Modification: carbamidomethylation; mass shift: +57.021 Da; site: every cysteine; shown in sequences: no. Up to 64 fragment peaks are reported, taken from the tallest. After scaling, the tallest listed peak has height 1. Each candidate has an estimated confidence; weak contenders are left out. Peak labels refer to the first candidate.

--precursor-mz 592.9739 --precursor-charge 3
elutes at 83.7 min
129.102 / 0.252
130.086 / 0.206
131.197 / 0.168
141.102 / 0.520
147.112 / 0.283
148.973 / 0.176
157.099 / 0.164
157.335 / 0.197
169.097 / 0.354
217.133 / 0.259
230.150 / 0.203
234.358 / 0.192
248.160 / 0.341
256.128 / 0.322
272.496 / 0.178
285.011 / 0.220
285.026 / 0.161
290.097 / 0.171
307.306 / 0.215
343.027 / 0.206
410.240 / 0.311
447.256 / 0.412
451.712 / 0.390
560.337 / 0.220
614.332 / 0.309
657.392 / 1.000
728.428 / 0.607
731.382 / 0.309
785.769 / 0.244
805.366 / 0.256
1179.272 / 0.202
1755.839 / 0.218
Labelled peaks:
657.392: y6
728.428: y7
141.102: internal PA-CO
447.256: y4
169.097: internal PA
248.160: y2
256.128: internal PAS
410.240: internal PIAQ
731.382: y13++
614.332: y11++
147.112: y1
217.133: a2
129.102: y1-H2O
560.337: y5
130.086: y1-NH3
230.150: y2-H2O
Proposed peptides:
1. FPASFFNTHAPIAQTK (secure)
Matched intensity: 64%
Bonds covered: 8 of 15
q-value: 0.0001
Protein's organism: Sparus aurata
Order not fixed by the main ion series: F1-A3, S4-F5, F6-H9, A13-Q14

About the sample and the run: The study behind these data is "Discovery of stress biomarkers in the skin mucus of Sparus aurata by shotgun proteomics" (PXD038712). Species of origin: Sparus aurata. Sample conditions: material: skin mucus; treatment: hypoxia. The digesting enzyme was trypsin. Tandem mass spectra were obtained on Q Exactive.